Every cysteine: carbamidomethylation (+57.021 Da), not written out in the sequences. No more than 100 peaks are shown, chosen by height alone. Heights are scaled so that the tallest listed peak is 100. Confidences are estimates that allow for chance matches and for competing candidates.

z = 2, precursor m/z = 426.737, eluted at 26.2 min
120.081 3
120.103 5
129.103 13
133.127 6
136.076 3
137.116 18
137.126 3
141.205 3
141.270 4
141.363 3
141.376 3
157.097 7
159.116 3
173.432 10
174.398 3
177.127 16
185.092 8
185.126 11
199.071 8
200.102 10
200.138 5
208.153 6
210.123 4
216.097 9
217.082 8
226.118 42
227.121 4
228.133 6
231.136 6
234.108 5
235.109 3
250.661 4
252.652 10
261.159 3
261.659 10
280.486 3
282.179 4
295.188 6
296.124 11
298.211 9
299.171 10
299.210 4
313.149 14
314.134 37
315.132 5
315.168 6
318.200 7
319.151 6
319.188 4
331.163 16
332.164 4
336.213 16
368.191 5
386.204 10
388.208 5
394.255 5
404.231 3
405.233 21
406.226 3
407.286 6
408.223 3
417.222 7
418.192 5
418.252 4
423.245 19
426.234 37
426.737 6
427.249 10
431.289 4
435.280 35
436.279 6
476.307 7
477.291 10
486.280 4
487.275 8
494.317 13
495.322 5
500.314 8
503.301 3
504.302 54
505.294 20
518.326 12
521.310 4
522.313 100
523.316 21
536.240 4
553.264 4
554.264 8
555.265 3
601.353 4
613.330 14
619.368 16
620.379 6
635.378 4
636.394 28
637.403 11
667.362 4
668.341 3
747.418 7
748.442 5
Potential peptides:
  K(+8)AQVSPQS | 0.99
Formula: C29[13C]6H61N9[15N]2O13
Bond coverage: 6 of 7
Organism: Homo sapiens
Observed mass: 851.459 Da
Explained peaks:
157.097	SP-CO internal
185.092	SP internal
200.102	AQ internal
200.138	QV-CO internal
208.153	b2
216.097	y2-H2O
217.082	y2-NH3
226.118	PQ internal
227.121	PQ internal 13C
228.133	QV internal
234.108	y2
252.652	b5-H2O^2
261.659	b5^2
299.171	AQV internal
313.149	y3-H2O
314.134	y3-NH3
315.168	QVS internal
318.200	b3-H2O
319.188	b3-NH3
331.163	y3
332.164	y3 13C
336.213	b3
386.204	AQVS internal
407.286	a4
418.192	y4
418.252	b4-NH3
426.737	p^2
435.280	b4
436.279	b4 13C
494.317	a5
495.322	a5 13C
504.302	b5-H2O
522.313	b5
523.316	b5 13C
601.353	b6-H2O
619.368	b6
747.418	b7

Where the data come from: Biological source: Homo sapiens. Sample conditions: strain: HEK293T; material: cells; extract: FLAG pull-down of PP7-tagged RNA. Cleaved with trypsin. Instrument used: Orbitrap Fusion. Fragmentation used: HCD.